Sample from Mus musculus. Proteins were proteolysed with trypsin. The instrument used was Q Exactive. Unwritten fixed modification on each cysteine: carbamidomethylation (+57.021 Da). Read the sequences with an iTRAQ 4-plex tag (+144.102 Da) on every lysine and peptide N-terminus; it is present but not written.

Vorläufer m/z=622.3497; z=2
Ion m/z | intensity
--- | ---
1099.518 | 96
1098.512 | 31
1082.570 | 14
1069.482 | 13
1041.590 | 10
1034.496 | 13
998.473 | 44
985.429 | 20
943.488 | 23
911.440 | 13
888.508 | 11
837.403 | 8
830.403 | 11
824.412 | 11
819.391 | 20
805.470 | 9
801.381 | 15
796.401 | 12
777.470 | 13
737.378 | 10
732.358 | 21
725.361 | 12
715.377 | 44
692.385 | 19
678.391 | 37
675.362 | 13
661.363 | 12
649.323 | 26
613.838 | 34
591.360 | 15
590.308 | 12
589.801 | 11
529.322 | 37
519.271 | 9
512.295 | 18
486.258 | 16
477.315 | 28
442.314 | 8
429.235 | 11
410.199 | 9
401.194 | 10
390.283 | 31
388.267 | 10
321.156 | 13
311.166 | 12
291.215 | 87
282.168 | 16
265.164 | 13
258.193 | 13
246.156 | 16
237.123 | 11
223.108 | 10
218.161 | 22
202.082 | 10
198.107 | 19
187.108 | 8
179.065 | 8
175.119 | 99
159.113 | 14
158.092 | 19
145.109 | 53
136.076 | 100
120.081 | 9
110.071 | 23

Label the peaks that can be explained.
175.12 y1 +R | 715.38 y5 | 830.40 y6 +D | 943.49 y7 +L | 529.32 b3 +RLD | 692.39 b4 +Y | 805.47 b5 +I | 158.09 y1-17 | 321.16 y2-17 | 512.30 b3-17 | 675.36 b4-17 | 888.51 b6-18 | 777.47 a5 | 613.84 prec-17(2+) | 136.08 Y immonium | 145.11 intact tag

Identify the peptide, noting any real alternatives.
RLDYITYR - 99%

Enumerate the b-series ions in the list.
b3, b4 and b5.

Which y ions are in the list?
y1, y5, y6 and y7.